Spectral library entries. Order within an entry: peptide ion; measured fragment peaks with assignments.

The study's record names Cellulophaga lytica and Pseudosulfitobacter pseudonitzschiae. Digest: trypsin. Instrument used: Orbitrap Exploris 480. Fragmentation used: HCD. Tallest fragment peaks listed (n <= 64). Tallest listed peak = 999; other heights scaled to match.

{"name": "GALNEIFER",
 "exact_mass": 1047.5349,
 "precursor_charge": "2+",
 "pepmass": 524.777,
 "masses": [101.071,110.071,120.081,129.066,130.065,132.081,136.076,157.133,159.092,159.108,170.061,175.119,200.140,214.098,228.135,235.110,250.120,261.089,262.151,278.113,283.123,291.161,300.167,305.129,322.154,328.145,345.170,350.149,356.139,357.176,357.682,360.137,361.219,362.150,373.166,390.147,394.216,397.201,406.207,425.240,451.231,462.267,462.749,464.194,504.186,564.313,599.327,601.300,629.287,675.340,685.830,693.357,714.352,787.422,790.376,793.392,794.377,807.401,811.407,818.363,903.472,920.492,924.492,1038.530],
 "heights": [67,60,64,36,355,96,96,24,440,25,121,94,102,225,60,29,30,31,28,279,27,39,71,32,56,53,124,73,37,32,44,27,43,66,45,64,32,129,348,39,244,115,59,73,69,228,281,63,29,24,47,219,119,31,81,70,32,437,999,27,34,66,71,90],
 "assignment": ["a2","","Imm-F","b2","","","","","","","","y1","","","","","","","","","","","","","","","","","","internal LNE","","","","","","","","","","","y3","","","","","y4","","","","","","y5","","","y6-NH3","","","y6","","","","y7","",""]}
Estimated confidence: 0.99

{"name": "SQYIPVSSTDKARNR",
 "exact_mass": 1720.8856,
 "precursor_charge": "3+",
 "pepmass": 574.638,
 "masses": [102.055,105.066,129.102,130.086,136.076,147.113,175.119,181.061,199.072,216.098,224.104,230.077,234.145,244.166,249.159,252.099,258.091,260.197,270.108,276.101,286.086,304.097,315.166,315.207,338.184,347.229,357.123,362.135,375.133,379.160,387.716,423.235,456.191,474.202,475.241,510.259,517.770,518.263,548.303,556.345,557.327,565.775,576.290,606.825,607.326,607.817,615.703,615.832,644.383,672.372,675.357,734.405,745.405,753.906,763.363,774.429,775.409,776.362,845.465,888.441,889.444,920.485,1019.491,1020.479],
 "heights": [51,131,237,37,48,111,154,53,63,372,106,44,130,115,37,57,72,65,123,99,91,99,39,38,107,146,218,41,136,218,54,36,88,49,124,127,46,55,38,37,85,392,415,64,110,58,38,999,58,199,554,51,42,461,56,340,77,52,499,64,85,42,38,89],
 "assignment": ["","","","","Imm-Y","","y1","","b2-NH3","b2","","","","","","","","","","","","","internal DKA","","","","","b3-NH3","","b3","","","","","","","y9++","","","","","","","y11-H2O++","y11-NH3++","","","y11++","","y12++","","","","y13++","","","b7","","","","","","",""]}
Estimated confidence: 0.99